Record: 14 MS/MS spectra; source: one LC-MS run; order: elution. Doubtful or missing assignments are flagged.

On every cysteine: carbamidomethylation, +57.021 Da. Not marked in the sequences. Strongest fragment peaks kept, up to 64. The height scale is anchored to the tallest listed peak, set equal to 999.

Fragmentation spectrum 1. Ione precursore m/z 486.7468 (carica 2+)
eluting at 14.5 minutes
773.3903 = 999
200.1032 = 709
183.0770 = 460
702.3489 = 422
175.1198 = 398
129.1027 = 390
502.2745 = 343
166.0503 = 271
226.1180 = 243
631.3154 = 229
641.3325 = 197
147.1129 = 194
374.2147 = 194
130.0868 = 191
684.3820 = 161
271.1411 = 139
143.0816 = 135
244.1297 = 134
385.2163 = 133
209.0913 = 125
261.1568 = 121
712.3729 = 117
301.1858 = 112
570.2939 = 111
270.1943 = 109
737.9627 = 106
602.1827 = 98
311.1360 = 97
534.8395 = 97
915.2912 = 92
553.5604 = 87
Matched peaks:
175.1198	y1 +R
374.2147	y3 +AQ
502.2745	y4 +Q
631.3154	y5 +E
702.3489	y6 +A
773.3903	y7 +A
200.1032	b2 +AQ
271.1411	b3 +A
183.0770	b2-NH3
143.0816	AA internal
Putative peptide: AQAAEQAQR (high, 99%)
Modifications: none
Protein match: Translation initiation factor IF-2 (infB, B4F2B9)
Position in protein: 103-111
Precursor neutral mass: 971.479 Da

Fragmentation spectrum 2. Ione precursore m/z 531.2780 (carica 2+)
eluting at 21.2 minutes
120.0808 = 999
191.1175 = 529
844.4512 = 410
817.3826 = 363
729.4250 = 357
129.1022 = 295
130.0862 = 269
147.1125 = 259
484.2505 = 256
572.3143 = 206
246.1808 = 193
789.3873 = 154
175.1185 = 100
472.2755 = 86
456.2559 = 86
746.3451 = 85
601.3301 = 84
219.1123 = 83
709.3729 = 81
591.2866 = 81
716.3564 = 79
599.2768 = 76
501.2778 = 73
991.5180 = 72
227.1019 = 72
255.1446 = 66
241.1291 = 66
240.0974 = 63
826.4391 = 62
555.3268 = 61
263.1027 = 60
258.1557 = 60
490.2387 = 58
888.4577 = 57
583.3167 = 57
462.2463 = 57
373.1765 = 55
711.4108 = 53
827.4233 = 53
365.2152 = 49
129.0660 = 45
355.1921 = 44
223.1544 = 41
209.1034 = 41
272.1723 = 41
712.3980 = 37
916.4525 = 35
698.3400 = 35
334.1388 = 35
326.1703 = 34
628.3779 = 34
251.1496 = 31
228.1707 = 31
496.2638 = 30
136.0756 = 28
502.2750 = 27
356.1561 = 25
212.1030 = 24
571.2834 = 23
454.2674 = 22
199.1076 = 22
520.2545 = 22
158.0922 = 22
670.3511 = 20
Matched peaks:
175.1185	y1 +R
272.1723	y2 +P
501.2778	y4 +QT
572.3143	y5 +A
709.3729	y6 +H
355.1921	y6^2
240.0974	b2 +(pyro)-QQ
490.2387	b4 +LH
158.0922	y1-NH3
255.1446	y2-NH3
484.2505	y4-NH3
212.1030	a2
462.2463	a4
Putative peptide: (pyro)-QQLHAQTPR (fairly high, 90%)
Modifications: cyclisation to pyroglutamate on the N-terminus
Protein match: Exoribonuclease 2 (rnb, B4EW02)
Position in protein: 13-21
Precursor neutral mass: 1060.541 Da
Likely interfering peptide: AFDTRPEVK, charge 2, m/z 531.78; its peaks: y1 147.1125, b2 219.1123, y2 246.1808, b3 334.1388, y4 472.2755, b5 591.2866, y5 628.3779, y6 729.4250, b7 817.3826, y7 844.4512, b8 916.4525, y8 991.5180

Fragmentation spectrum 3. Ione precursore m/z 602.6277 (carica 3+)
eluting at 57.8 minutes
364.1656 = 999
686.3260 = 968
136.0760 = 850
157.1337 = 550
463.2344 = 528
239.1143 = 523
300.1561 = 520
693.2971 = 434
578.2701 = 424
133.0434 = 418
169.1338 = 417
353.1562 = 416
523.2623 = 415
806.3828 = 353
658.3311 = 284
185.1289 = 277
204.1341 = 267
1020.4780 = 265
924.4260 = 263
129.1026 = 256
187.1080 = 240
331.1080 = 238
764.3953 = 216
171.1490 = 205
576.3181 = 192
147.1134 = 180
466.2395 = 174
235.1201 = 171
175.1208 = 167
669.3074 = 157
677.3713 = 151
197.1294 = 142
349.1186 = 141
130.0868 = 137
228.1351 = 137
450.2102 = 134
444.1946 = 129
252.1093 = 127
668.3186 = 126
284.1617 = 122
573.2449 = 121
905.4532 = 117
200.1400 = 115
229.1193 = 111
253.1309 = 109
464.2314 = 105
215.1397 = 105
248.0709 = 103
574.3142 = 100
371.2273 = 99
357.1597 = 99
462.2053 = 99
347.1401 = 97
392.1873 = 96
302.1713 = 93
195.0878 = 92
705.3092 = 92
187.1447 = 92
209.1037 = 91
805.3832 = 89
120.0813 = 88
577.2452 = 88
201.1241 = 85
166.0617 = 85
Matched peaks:
147.1134	y1 +K
204.1341	y2 +G
364.1656	y3 +C
463.2344	y4 +V
576.3181	y5 +L
677.3713	y6 +T
764.3953	y7 +S
924.4260	y8 +C
239.1143	b2 +TH
353.1562	b3 +N
466.2395	b4 +I
523.2623	b5 +G
686.3260	b6 +Y
392.1873	b7^2 +P
129.1026	y1-H2O
130.0868	y1-NH3
187.1080	y2-NH3
347.1401	y3-NH3
253.1309	b5-H2O^2
668.3186	b6-H2O
669.3074	b6-NH3
658.3311	a6
169.1338	PV-CO internal
187.1447	TL-CO internal
197.1294	PV internal
200.1400	NI-CO internal
215.1397	TL internal
228.1351	NI internal
248.0709	CS internal
252.1093	HN internal
284.1617	STL-H2O internal
302.1713	STL internal
331.1080	CST-H2O internal
349.1186	CST internal
357.1597	PVC internal
444.1946	PVCS internal
462.2053	CSTL internal
133.0434	Imm-C(cam)
136.0760	Imm-Y
Putative peptide: THNIGYPVCSTLVCGK (high, 99%)
Modifications: only the fixed ones
Protein match: Lipoprotein (PMI0994, B4EVL8)
Position in protein: 29-44
Precursor neutral mass: 1804.861 Da

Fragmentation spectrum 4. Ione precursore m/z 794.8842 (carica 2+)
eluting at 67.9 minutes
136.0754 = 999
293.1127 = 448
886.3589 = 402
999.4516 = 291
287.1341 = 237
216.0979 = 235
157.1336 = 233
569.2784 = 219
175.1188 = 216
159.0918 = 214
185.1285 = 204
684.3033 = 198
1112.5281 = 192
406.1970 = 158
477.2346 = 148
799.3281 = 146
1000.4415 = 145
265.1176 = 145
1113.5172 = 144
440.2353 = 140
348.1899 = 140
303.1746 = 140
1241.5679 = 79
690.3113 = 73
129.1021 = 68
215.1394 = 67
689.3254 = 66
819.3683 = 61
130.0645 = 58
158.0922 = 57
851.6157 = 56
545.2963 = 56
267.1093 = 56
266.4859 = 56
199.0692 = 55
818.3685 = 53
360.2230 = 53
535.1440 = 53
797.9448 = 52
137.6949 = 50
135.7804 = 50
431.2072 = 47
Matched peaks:
175.1188	y1 +R
303.1746	y2 +Q
440.2353	y3 +H
569.2784	y4 +E
684.3033	y5 +D
799.3281	y6 +D
886.3589	y7 +S
999.4516	y8 +L
1112.5281	y9 +L
1241.5679	y10 +E
185.1285	b2 +AL
348.1899	b3 +Y
477.2346	b4 +E
158.0922	y1-NH3
157.1336	a2
265.1176	YE-CO internal
267.1093	EH internal
293.1127	YE internal
406.1970	LYE internal
136.0754	Imm-Y
Putative peptide: ALYELLSDDEHQR (high, 99%)
Modifications: none
Precursor neutral mass: 1587.754 Da

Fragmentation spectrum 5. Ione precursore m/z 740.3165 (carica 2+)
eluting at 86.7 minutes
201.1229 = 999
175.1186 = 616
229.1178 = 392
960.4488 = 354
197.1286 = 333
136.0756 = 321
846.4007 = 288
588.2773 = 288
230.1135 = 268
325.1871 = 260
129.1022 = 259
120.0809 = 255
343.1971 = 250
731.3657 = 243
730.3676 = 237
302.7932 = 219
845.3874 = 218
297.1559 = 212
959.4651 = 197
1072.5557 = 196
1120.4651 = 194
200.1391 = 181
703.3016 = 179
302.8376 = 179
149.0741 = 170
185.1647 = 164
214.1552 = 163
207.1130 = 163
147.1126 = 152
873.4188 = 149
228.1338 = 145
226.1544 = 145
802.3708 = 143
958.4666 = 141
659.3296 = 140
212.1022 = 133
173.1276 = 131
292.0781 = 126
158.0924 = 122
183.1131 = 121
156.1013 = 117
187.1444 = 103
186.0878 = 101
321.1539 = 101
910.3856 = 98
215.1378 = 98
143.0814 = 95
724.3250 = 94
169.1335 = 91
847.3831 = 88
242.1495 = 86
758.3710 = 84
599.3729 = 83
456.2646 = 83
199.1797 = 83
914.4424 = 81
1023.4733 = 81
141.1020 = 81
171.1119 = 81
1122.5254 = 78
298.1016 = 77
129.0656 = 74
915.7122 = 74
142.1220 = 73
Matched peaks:
175.1186	y1 +R
588.2773	y4 +SYY
703.3016	y5 +D
802.3708	y6 +V
873.4188	y7 +A
960.4488	y8 +S
1120.4651	y9 +C
229.1178	b2 +DI
158.0924	y1-NH3
321.1539	y2-NH3
201.1229	a2
136.0756	Imm-Y
Putative peptide: DIMCSAVDSYYR (high, 99%)
Modifications: only the fixed ones
Protein match: Nitroreductase (PMI1523, B4EXV6)
Position in protein: 104-115
Precursor neutral mass: 1478.618 Da

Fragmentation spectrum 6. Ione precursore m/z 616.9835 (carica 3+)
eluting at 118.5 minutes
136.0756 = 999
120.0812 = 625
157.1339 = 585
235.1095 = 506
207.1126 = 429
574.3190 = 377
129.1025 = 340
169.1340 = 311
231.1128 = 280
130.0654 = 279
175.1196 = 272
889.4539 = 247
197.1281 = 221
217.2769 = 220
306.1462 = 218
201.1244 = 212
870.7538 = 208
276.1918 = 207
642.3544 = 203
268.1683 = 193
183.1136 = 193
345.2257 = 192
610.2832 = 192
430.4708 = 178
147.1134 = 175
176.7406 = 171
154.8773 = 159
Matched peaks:
147.1134	y1 +K
574.3190	y5
889.4539	y8 +DTV
235.1095	b2 +AY
306.1462	b3 +A
129.1025	y1-H2O
207.1126	a2
136.0756	Imm-Y
Putative peptide: AYALQDQGLDTVEANLK (fairly high, 90%)
Modifications: none
Protein match: GTP cyclohydrolase-2 (ribA, B4EW08)
Position in protein: 104-120
Precursor neutral mass: 1847.929 Da

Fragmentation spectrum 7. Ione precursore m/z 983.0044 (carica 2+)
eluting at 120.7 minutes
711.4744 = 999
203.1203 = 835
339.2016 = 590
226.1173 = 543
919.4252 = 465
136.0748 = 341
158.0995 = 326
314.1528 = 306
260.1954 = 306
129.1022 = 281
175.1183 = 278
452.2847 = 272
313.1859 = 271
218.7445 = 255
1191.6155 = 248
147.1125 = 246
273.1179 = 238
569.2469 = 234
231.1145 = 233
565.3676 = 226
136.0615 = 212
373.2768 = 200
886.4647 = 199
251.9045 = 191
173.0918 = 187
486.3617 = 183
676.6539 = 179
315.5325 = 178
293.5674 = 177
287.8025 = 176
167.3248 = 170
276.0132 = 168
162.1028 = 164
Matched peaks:
147.1125	y1 +K
260.1954	y2 +L
373.2768	y3 +I
486.3617	y4 +I
711.4744	y6 +PQ
1191.6155	y10
231.1145	b2 +MV
129.1022	y1-H2O
314.1528	b3-H2O
203.1203	a2
273.1179	TGN internal
339.2016	PQI internal
452.2847	PQII internal
565.3676	PQIIL internal
136.0748	Imm-Y
Putative peptide: MVTATGNVSYDDPQIILK (fairly high, 90%)
Modifications: none
Protein match: LPS-assembly protein LptD (imp, B4F2H9)
Position in protein: 99-116
Precursor neutral mass: 1963.994 Da

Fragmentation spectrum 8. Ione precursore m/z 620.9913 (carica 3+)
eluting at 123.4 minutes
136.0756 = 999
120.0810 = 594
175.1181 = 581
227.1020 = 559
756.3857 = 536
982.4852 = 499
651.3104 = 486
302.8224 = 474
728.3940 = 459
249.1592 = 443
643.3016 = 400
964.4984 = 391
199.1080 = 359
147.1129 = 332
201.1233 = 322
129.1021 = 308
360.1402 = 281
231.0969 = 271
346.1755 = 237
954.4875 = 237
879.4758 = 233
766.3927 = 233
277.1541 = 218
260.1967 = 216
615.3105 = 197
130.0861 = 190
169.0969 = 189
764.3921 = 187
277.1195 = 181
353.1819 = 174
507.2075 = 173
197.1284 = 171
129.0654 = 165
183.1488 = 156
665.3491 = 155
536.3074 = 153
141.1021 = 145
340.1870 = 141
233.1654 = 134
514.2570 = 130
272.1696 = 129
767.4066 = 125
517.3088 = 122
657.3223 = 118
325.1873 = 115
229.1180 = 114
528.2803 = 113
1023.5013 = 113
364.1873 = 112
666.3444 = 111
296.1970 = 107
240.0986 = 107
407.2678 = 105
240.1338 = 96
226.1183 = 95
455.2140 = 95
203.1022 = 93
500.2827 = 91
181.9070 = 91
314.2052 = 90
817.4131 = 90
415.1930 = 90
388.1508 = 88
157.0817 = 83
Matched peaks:
147.1129	y1 +K
260.1967	y2 +I
407.2678	y3 +F
536.3074	y4 +E
665.3491	y5 +E
766.3927	y6 +T
879.4758	y7 +L
229.1180	b2 +VE
514.2570	b4 +ER
643.3016	b5 +E
756.3857	b6 +L
982.4852	b8 +PE
129.1021	y1-H2O
130.0861	y1-NH3
201.1233	a2
728.3940	a6
954.4875	a8
615.3105	precursor-NH3^3
340.1870	ELP internal
360.1402	TEE internal
415.1930	EER internal
507.2075	TEEF internal
528.2803	EREL internal
120.0810	Imm-F
Putative peptide: VEERELPELTEEFIK (high, 99%)
Modifications: none
Protein match: Trigger factor (tig, B4EU52)
Position in protein: 240-254
Precursor neutral mass: 1859.952 Da

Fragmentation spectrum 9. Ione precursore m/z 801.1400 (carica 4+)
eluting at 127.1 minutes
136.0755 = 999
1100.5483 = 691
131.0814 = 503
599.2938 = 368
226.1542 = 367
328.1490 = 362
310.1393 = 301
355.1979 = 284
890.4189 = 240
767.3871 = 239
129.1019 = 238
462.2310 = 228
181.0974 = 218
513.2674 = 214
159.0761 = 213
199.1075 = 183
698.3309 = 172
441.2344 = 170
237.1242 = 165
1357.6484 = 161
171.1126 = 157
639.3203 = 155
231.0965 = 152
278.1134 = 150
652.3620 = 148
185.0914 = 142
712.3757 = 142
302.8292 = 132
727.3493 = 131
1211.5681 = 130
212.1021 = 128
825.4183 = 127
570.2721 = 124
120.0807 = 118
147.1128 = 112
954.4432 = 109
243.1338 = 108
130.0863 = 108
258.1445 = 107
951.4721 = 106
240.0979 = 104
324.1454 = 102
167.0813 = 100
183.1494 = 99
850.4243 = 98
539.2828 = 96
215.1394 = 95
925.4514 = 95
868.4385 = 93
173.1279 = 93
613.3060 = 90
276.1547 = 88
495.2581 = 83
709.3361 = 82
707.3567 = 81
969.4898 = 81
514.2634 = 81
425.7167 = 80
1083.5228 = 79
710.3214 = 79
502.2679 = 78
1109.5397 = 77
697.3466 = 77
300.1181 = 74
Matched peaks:
147.1128	y1 +K
276.1547	y2 +E
462.2310	y3 +W
599.2938	y4 +H
727.3493	y5 +Q
890.4189	y6 +Y
1100.5483	y8 +PL
1357.6484	y10 +EQ
159.0761	b2 +SA
513.2674	b5 +PKE
697.3466	b7 +PS
925.4514	b9 +LD
129.1019	y1-H2O
130.0863	y1-NH3
258.1445	y2-H2O
709.3361	y5-H2O
710.3214	y5-NH3
1083.5228	y8-NH3
1211.5681	y9-NH3
495.2581	b5-H2O
1109.5397	b11-H2O
131.0814	a2
167.0813	PS-H2O internal
171.1126	PT-CO internal
181.0974	PT-H2O internal
185.0914	PS internal
199.1075	PT internal
212.1021	NP internal
215.1394	EI-CO internal
226.1542	PK internal
231.0965	TE internal
243.1338	EI internal
278.1134	YN internal
310.1393	PTE-H2O internal
324.1454	HW internal
328.1490	PTE internal
355.1979	PKE internal
441.2344	PTEI internal
502.2679	QPLY internal
539.2828	PKEPS internal
570.2721	PTEIE internal
639.3203	PLYQH internal
652.3620	PKEPSL internal
698.3309	PTEIEQ internal
136.0755	Imm-Y
Putative peptide: SAPKEPSLDTTYNPTEIEQPLYQHWEK (fairly high, 90%)
Modifications: none
Protein match: Valine--tRNA ligase (valS, B4F2M9)
Position in protein: 5-31
Precursor neutral mass: 3200.531 Da

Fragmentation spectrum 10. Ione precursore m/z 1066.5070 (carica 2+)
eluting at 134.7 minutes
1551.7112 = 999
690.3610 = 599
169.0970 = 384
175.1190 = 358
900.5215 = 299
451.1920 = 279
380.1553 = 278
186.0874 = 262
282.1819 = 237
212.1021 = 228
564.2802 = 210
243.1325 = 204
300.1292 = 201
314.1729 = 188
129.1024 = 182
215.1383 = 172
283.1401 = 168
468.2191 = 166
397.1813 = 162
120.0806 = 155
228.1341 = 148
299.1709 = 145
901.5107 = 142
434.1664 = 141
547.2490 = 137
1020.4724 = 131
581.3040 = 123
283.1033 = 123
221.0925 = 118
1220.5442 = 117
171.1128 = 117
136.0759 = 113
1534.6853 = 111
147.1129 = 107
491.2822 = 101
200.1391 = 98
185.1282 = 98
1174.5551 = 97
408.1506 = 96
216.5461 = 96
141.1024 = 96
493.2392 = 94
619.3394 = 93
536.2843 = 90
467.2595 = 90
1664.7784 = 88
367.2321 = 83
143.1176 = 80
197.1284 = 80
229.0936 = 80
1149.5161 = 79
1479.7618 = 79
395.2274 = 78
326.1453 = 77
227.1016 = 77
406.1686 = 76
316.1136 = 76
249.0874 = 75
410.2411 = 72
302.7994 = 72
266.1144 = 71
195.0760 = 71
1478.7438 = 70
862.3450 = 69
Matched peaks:
175.1190	y1 +R
690.3610	y6
1020.4724	y9 +TND
1149.5161	y10 +E
1220.5442	y11 +A
1551.7112	y14 +PSF
1664.7784	y15 +L
186.0874	b2 +AN
300.1292	b3 +N
397.1813	b4 +P
468.2191	b5 +A
581.3040	b6 +L
1534.6853	y14-NH3
283.1033	b3-NH3
380.1553	b4-NH3
451.1920	b5-NH3
564.2802	b6-NH3
141.1024	PA-CO internal
143.1176	GI-CO internal
169.0970	PA internal
171.1128	GI internal
185.1282	AL internal
212.1021	NP internal
229.0936	NN internal
282.1819	PAL internal
283.1401	NPA internal
326.1453	NNP internal
120.0806	Imm-F
Putative peptide: ANNPALPSFAETNDMGIVDR (high, 98%)
Modifications: none
Protein match: Dimethyl sulfoxide reductase chain A (dmsA, B4EZ02)
Position in protein: 598-617
Precursor neutral mass: 2130.999 Da
Likely interfering peptide: ELAVQIYTDAQPLAQSTGVK, charge 2, m/z 1066.57; its peaks: y1 147.1129, b2 243.1325, b3 314.1729, y5 491.2822, y6 619.3394, y14 1478.7438

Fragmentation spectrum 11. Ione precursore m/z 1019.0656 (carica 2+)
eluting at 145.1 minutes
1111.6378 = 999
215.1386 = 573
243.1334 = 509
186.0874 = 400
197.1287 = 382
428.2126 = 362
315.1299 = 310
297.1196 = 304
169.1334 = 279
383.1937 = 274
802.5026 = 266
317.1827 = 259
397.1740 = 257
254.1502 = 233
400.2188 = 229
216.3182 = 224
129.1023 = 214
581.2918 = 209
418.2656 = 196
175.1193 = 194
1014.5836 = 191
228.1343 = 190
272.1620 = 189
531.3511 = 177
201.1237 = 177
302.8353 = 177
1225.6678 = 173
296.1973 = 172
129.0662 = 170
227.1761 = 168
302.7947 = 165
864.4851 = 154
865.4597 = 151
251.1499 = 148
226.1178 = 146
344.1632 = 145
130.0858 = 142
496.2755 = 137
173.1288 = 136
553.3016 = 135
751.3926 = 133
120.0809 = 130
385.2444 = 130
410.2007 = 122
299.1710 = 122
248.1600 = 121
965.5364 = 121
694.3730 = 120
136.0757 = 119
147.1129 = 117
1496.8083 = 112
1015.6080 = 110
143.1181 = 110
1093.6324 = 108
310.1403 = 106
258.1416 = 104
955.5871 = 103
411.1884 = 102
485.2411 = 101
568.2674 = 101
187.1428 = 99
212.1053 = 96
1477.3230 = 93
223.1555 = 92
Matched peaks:
147.1129	y1 +K
248.1600	y2 +T
418.2656	y4 +GI
531.3511	y5 +L
802.5026	y8 +TGL
1014.5836	y10 +PD
1111.6378	y11 +P
1225.6678	y12 +N
243.1334	b2 +LE
428.2126	b4 +GQ
129.1023	y1-H2O
130.0858	y1-NH3
1093.6324	y11-H2O
410.2007	b4-H2O
411.1884	b4-NH3
215.1386	a2
272.1620	a3
400.2188	a4
297.1196	EGQ-H2O internal
299.1710	GQI internal
310.1403	PPD internal
315.1299	EGQ internal
385.2444	ITGI internal
581.2918	PPDTGL internal
Putative peptide: LEGQITGINPPDTGLLGITK (high, 99%)
Modifications: none
Protein match: Sulfate transporter CysZ (cysZ, B4EZR4)
Position in protein: 112-131
Precursor neutral mass: 2036.117 Da

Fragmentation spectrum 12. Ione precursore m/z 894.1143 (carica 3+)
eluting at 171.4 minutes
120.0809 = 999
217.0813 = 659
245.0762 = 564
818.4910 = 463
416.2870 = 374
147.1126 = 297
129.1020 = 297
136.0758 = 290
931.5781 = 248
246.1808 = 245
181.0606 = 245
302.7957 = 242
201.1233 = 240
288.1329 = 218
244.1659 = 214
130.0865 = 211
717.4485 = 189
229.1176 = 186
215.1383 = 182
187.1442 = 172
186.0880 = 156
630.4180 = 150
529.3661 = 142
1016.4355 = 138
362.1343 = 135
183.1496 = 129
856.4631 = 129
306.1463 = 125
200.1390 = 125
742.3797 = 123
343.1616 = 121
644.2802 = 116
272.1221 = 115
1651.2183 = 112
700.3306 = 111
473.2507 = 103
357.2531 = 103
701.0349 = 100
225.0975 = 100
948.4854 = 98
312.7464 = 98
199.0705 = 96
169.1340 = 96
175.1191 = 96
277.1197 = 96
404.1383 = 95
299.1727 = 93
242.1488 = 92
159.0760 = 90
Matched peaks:
147.1126	y1 +K
246.1808	y2 +V
416.2870	y4 +GL
529.3661	y5 +I
630.4180	y6 +T
717.4485	y7 +S
818.4910	y8 +T
931.5781	y9 +L
245.0762	b2 +DE
129.1020	y1-H2O
130.0865	y1-NH3
1016.4355	b9-H2O
644.2802	b12-H2O^2
217.0813	a2
159.0760	GT internal
186.0880	NA internal
187.1442	TL-CO internal
215.1383	TL internal
225.0975	SH internal
272.1221	VGD internal
277.1197	EF internal
288.1329	FGT-H2O internal
299.1727	NAL internal
306.1463	FGT internal
120.0809	Imm-F
Putative peptide: DEFGTLFSHVGDMQNALTSTIGLVK (fairly high, 90%)
Modifications: none
Protein match: Methyl-accepting chemotaxis protein (PMI2380, B4EW68)
Position in protein: 238-262
Precursor neutral mass: 2679.321 Da

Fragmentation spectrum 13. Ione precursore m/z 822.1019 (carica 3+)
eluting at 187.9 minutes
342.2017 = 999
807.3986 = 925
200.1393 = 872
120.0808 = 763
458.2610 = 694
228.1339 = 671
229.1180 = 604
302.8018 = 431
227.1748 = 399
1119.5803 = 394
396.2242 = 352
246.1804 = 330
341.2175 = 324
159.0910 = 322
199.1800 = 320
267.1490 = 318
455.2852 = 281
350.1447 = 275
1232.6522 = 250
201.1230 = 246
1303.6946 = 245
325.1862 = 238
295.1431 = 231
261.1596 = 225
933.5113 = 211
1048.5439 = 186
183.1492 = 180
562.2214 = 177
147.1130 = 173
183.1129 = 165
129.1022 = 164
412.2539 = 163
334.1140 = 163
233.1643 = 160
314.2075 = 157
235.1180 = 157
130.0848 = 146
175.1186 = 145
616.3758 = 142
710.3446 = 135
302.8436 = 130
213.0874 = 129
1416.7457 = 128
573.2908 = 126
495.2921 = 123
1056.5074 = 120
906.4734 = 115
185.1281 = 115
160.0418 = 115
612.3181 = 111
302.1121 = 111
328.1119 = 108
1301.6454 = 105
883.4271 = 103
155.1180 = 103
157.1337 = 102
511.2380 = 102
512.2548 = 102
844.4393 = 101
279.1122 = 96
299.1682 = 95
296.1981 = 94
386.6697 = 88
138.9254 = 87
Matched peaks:
147.1130	y1 +K
246.1804	y2 +V
458.2610	y4 +PD
573.2908	y5 +D
710.3446	y6 +H
807.3986	y7 +P
906.4734	y8 +V
229.1180	b2 +ID
342.2017	b3 +I
455.2852	b4 +L
129.1022	y1-H2O
130.0848	y1-NH3
201.1230	a2
314.2075	a3
1232.6522	precursor^2
325.1862	PLN internal
328.1119	DPD internal
350.1447	PHD internal
396.2242	PLNA internal
495.2921	PLNAV internal
562.2214	PHDPD internal
120.0808	Imm-F
159.0910	Imm-W
Putative peptide: IDILIFFWDPLNAVPHDPDVK (high, 99%)
Modifications: none
Protein match: Methylglyoxal synthase (mgsA, B4EVE1)
Position in protein: 83-103
Precursor neutral mass: 2463.284 Da

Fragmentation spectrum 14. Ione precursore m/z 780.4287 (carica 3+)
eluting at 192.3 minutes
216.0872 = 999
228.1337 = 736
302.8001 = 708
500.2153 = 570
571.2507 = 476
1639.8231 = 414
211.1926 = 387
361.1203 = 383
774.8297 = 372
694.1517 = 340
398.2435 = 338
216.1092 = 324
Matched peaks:
228.1337	b2 +IN
398.2435	b4 +VA
Putative peptide: INVAGLTLENMVPLCEAIVAVL (low, 60%)
Precursor neutral mass: 2338.264 Da

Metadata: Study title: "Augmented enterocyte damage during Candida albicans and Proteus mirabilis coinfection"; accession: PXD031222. Species in the dataset: Candida albicans and Proteus mirabilis HI4320. Recorded for this sample: strain: HI4320; medium: KBM cell culture medium; treatment: none (unconditioned medium); time: 5 h. Digested with trypsin. Run on Q Exactive HF.